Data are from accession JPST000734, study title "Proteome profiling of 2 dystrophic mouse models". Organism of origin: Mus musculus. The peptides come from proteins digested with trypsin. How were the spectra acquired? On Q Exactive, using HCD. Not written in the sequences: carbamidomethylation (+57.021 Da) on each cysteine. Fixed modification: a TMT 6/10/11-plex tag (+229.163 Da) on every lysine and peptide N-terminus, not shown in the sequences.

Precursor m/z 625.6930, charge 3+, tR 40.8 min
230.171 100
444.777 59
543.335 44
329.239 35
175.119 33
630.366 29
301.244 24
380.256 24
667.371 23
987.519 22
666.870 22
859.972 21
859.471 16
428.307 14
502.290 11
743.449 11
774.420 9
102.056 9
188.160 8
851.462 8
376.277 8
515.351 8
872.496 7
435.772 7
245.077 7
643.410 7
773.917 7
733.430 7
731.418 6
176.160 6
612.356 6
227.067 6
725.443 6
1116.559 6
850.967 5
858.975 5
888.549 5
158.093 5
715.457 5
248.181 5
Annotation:
y1 +R	175.119
y4^2 +VQK	380.256
y5 +E	888.549
y5^2	444.777
y6^2 +D	502.290
y9^2 +SIE	666.870
y11^2 +VD	773.917
b1 +V	329.239
b2 +V	428.307
b3 +D	543.335
b4 +S	630.366
b5 +I	743.449
b6 +E	872.496
b7 +D	987.519
b8 +E	1116.559
y1-NH3	158.093
y2-NH3	515.351
y3-NH3	643.410
y5-H2O^2	435.772
b4-H2O	612.356
b5-H2O	725.443
a1	301.244
a5	715.457
int(ED-H2O)	227.067
int(ED)	245.077
imm(E)	102.056
tag ion	230.171
y9^2 isotope	667.371
y11^2 isotope	774.420
Plausible peptides:
1) VVDSIEDEVQKR	high, 99%
Modified residues: only the fixed ones | Calculated mass: 1874.0515 Da | Explained intensity: 85% | Bonds covered: 9 of 11 | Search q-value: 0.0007 | Neutral mass: 1874.057 Da | Stretches of unproven order: V9-K11